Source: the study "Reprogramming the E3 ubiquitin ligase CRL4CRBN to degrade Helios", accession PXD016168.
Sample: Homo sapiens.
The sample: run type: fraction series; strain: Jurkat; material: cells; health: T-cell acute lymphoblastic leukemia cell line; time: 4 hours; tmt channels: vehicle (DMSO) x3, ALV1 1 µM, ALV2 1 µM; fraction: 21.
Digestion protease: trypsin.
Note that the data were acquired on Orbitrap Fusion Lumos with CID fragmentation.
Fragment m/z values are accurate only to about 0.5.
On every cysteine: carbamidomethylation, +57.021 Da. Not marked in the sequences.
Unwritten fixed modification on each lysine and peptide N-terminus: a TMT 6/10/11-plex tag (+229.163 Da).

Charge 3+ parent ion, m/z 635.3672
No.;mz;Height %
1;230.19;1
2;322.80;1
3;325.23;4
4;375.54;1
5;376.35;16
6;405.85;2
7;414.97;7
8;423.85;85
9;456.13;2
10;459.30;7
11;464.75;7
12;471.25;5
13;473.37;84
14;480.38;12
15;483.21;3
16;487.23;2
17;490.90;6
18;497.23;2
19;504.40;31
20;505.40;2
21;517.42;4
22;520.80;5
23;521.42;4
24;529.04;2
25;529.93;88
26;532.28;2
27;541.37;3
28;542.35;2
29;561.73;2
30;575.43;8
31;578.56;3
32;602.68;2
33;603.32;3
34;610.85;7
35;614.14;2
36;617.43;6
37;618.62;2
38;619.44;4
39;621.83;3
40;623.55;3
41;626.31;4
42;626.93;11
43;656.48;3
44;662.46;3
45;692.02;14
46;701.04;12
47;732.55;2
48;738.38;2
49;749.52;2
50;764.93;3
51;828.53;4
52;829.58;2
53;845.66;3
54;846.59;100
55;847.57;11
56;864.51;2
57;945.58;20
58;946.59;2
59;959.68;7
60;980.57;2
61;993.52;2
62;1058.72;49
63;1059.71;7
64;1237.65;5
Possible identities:
* TSVSQNVIPSSAQK - confident
Molecular formula: C76[13C]8H144N20[15N]2O27; Calculated monoisotopic mass: 1903.0780 Da; Precursor mass error: +0.9 ppm; Explained intensity: 79%; Precursor neutral mass: 1903.080 Da
Fragment annotation:
376.35,y(1)
423.85,y(6)(2+) or b(6)(2+)
473.37,b(7)(2+)
480.38,y(7)(2+)
504.40,y(2)
505.40,y(2) M+1
517.42,b(3)
529.93,y(8)(2+) or b(8)(2+)
575.43,y(3)
621.83,b(10)(2+)
656.48,b(11)-18(2+)
662.46,y(4)
692.02,b(12)-18(2+)
701.04,b(12)(2+)
749.52,y(5)
764.93,b(13)(2+)
846.59,y(6)
847.57,y(6) M+1
945.58,b(7)
946.59,b(7) M+1
959.68,y(7)
1058.72,y(8) or b(8)